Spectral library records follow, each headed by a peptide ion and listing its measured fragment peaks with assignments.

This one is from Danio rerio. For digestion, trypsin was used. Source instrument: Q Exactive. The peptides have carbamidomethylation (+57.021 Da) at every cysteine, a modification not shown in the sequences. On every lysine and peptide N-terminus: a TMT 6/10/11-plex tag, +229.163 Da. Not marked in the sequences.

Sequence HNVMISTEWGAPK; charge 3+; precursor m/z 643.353
711.3835, 700 = b(4)
601.3876, 308 = y(4)
580.3395, 257 = b(3)
481.2742, 171 = b(2)
473.3310, 1000 = y(2)
376.2767, 605 = y(1)
367.2309, 280 = b(1)
290.6735, 158 = b(3)^2
230.1705, 715 = tag ion
159.0920, 624 = imm W
110.0716, 164 = imm H
Confidence in the match: secure

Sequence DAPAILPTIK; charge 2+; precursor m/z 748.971
760.4014, 328
697.4100, 419 = b(5)
687.4621, 1000 = y(4)
584.3224, 413 = b(4)
416.2351, 442 = b(2)
377.9408, 282
376.2749, 823 = y(1)
345.1986, 766 = b(1)
329.8081, 297
230.6116, 274
230.1702, 982 = tag ion
136.0759, 260
Confidence in the match: secure